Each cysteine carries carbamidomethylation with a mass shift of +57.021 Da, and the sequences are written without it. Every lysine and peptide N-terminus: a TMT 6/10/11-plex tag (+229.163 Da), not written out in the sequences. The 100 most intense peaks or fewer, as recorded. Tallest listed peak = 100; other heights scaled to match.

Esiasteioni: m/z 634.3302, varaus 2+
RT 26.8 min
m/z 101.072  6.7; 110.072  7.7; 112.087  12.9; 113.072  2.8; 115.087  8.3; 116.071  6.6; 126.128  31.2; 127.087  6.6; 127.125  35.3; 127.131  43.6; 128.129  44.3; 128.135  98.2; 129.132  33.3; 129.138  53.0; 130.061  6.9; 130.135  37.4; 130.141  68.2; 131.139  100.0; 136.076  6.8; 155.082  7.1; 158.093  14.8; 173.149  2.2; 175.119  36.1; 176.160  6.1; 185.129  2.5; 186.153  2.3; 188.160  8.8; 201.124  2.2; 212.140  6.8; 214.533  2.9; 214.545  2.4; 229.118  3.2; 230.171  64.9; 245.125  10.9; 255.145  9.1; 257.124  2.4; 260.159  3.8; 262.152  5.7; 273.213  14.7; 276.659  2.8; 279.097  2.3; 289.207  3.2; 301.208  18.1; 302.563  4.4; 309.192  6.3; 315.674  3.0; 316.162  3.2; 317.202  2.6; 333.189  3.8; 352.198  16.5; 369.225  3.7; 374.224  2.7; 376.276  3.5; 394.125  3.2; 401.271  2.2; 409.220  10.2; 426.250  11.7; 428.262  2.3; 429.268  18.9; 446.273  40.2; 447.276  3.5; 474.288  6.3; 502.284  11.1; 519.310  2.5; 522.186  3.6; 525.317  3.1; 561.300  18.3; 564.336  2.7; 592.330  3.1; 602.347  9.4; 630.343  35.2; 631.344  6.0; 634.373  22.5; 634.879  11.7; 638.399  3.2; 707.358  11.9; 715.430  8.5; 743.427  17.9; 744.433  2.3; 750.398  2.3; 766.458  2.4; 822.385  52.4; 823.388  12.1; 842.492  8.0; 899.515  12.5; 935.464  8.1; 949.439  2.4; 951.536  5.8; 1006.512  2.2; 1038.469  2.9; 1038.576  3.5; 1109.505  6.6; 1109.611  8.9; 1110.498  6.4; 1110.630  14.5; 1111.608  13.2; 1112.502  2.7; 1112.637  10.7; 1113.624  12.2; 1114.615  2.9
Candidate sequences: {"AQYDDIASR": 0.99}
Mods: only the fixed ones
Formula: C51[13C]4H87N14[15N]O19
Calculated mass: 1266.6407 Da
Bond coverage: 8 of 8
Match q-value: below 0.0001
Annotation:
101.07,imm Q
112.09,imm R-NH3
126.13,tag reporter
127.13,tag reporter
127.13,tag reporter
128.13,tag reporter
128.14,tag reporter
129.13,tag reporter
129.14,tag reporter
130.14,tag reporter
130.14,tag reporter
131.14,tag reporter
136.08,imm Y
158.09,y1-NH3
175.12,y1
230.17,tag ion
245.13,y2-NH3
262.15,y2
273.21,a1
301.21,b1
316.16,y3-NH3
333.19,y3
394.13,internal-YDD
401.27,a2
428.26,y4-H2O
429.27,b2
446.27,y4
447.28,y4 M+1
522.19,internal-QYDD
561.30,y5
564.34,a3
592.33,b3
707.36,b4
822.39,b5
823.39,b5 M+1
935.46,b6
949.44,y8-H2O
1006.51,b7

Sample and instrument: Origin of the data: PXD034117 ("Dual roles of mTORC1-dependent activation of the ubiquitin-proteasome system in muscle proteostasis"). Species: Mus musculus. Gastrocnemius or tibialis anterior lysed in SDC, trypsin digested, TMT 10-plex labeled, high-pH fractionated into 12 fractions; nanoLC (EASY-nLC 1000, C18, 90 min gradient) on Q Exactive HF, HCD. Sample conditions: material: skeletal muscle. Enzyme used for proteolysis: trypsin. The instrument used was Q Exactive HF.